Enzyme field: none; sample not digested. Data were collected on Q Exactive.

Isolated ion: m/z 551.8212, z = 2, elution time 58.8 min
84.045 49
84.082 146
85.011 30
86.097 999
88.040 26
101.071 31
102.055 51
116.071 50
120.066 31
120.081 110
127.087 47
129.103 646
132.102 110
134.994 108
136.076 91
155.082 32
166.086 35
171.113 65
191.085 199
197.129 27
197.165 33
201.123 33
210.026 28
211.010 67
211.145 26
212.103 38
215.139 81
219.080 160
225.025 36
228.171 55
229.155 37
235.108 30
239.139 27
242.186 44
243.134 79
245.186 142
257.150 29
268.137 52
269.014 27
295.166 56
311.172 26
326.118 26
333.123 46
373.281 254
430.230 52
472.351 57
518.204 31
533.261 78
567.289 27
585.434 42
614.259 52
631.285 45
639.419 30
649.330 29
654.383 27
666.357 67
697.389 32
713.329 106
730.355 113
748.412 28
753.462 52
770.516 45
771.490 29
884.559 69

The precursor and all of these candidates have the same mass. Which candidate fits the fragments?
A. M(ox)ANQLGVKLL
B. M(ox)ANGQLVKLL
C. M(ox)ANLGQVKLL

B. Matched b and y ions by option: 10 for A, 12 for B and 10 for C.

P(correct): 99%
Assigned peaks: {"84.045": "Q-NH3 immonium", "84.082": "K-NH3 immonium", "86.097": "L/I immonium", "101.071": "Q immonium", "132.102": "y(1)", "155.082": "b(2)-CH4SO", "191.085": "a(2)", "219.080": "b(2)", "228.171": "internal VK", "242.186": "internal KL", "245.186": "y(2)", "333.123": "b(3)", "373.281": "y(3)", "472.351": "y(4)", "518.204": "b(5)", "567.289": "b(6)-CH4SO", "585.434": "y(5)", "614.259": "b(6)-NH3", "631.285": "b(6)", "666.357": "b(7)-CH4SO", "713.329": "b(7)-NH3", "730.355": "b(7)", "770.516": "y(7)", "884.559": "y(8)"}